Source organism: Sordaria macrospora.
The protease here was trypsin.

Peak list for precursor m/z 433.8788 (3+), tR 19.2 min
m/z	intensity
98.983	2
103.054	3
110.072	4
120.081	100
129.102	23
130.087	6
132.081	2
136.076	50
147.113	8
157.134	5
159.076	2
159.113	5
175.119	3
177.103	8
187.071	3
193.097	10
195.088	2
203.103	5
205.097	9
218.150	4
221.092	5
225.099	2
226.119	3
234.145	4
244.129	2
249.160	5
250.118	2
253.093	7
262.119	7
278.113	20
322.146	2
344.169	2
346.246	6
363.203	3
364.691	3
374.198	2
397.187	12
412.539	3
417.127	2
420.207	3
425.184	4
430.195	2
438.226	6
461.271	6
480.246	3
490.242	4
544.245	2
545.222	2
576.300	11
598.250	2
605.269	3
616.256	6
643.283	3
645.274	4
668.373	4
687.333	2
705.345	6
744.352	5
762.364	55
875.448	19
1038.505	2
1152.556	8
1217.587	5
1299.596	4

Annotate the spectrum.
147.113  y1
218.150  y2
346.246  y3
461.271  y4
576.300  y5
705.345  y6
762.364  y7
875.448  y8
438.226  y8++
1038.505  y9
1152.556  y11
205.097  b2
262.119  b3
425.184  b4
129.102  y1-H2O
130.087  y1-NH3
687.333  y6-H2O
344.169  y6-H2O++
744.352  y7-H2O
177.103  a2
397.187  a4
159.076  int(GE-CO)
187.071  int(GE)
193.097  int(GY-CO)
221.092  int(GY)
244.129  int(DK)
278.113  int(GGY)
417.127  int(GEDD)
430.195  int(DDKA)
120.081  Imm-F
136.076  Imm-Y

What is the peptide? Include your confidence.
FGGYLGEDDKAK
ID confidence: almost certain

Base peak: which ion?
Peak m/z 120.081 -> Imm-F: the immonium ion of phenylalanine.

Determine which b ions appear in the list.
b2, b3 and b4.

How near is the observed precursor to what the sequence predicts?
Error +0.2 ppm vs. calculated m/z 433.8787.

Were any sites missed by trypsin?
1, located after K10.